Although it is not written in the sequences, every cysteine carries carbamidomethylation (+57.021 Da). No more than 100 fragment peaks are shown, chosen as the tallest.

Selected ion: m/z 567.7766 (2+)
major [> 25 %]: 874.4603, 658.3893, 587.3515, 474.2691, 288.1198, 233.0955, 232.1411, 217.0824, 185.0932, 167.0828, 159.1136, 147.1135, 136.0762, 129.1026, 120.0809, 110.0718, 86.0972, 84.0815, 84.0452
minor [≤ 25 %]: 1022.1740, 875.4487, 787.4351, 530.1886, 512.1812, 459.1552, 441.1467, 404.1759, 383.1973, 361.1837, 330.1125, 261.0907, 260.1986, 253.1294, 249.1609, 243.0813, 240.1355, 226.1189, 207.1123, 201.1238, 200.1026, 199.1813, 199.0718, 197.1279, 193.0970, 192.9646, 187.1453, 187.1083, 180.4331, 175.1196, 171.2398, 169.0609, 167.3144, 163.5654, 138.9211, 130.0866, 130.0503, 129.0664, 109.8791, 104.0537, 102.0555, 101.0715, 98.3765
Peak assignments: y1 +R = 175.1196, y2 +G = 232.1411, y3 +E = 361.1837, y4 +L = 474.2691, y5 +I = 587.3515, y6 +A = 658.3893, y7 +E = 787.4351, y8 +S = 874.4603, b2 +EM = 261.0907, b2-H2O = 243.0813, b3-H2O = 330.1125, b4-H2O = 459.1552, b5-H2O = 530.1886, a1 = 102.0555, a2 = 233.0955, int. SEA = 288.1198, imm. E-H2O = 84.0452, imm. L/I = 86.0972, imm. M = 104.0537
Putative IDs:
1. EMSEAILEGR: 0.99
Elemental formula: C46H79N13O18S | Share of listed intensity explained: 44% | Cleavages seen: 8 of 9 | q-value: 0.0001 | Protein match: Small ribosomal subunit protein uS2 (rpsB, P56009) | Species: Helicobacter pylori | Order taken from the database: E1-M2

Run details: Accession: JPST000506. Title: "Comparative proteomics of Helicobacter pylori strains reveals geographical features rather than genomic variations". Proteolytic enzyme: trypsin.